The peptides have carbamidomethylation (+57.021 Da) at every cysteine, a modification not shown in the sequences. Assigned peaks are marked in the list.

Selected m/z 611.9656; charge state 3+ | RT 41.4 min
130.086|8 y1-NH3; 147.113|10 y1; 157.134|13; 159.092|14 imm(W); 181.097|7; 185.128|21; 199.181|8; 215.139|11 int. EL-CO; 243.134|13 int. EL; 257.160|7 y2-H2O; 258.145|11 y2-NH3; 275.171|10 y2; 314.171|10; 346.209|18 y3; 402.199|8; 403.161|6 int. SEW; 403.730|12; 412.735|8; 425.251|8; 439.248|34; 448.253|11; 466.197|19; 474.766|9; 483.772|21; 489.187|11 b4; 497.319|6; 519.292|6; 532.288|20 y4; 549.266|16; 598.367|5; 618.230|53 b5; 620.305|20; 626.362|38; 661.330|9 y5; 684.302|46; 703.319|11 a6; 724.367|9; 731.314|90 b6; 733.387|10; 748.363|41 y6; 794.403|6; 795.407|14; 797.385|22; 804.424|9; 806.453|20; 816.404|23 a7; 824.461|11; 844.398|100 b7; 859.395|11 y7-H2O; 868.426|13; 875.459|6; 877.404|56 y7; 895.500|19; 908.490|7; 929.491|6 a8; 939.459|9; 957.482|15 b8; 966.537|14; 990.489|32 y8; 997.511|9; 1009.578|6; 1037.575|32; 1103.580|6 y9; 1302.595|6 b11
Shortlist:
1. RGCDELLIESEWAQK, probability 99%
Chemical formula: C78H124N22O27S
Precursor mass error: +1.2 ppm
Matched intensity: 52%
Bond coverage: 11 of 14
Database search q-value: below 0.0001
From protein: Tyrosine--tRNA ligase (tyrS, Q0KED1)
Species: Cupriavidus necator
Measured neutral mass: 1832.875 Da
Stretches of unproven order: R1-D4
Further peaks fit a co-eluting peptide: RIINEPTAAALAFGM(+15.99)DK, charge 3, m/z 611.99; its peaks: y4 466.197, b4 497.319, b5 626.362, y6 684.302, y7 797.385, b7 824.461, y8 868.426, b8 895.500, y9 939.459, b9 966.537, b10 1037.575

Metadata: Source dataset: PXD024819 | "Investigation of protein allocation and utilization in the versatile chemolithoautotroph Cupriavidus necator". The sample was taken from Cupriavidus necator H16. The study asks how the chemolithoautotroph Cupriavidus necator H16 allocates its proteome across growth conditions. Cells were grown in chemostats limited by fructose, formate, succinate or ammonium, with the dilution (growth) rate raised stepwise from 0.05 to 0.25 per hour. Steady-state proteomes were quantified label-free and used to constrain a resource balance analysis model. Conditions of this sample: strain: H16 (DSM 428); genome: GCA_000009285.2; material: whole cells; setting: chemostat steady state; medium: minimal medium, ammonium limitation (fructose carbon source); dilution rate: 0.20 per hour. The proteins were cleaved with trypsin. Instrument: Q Exactive HF, HCD.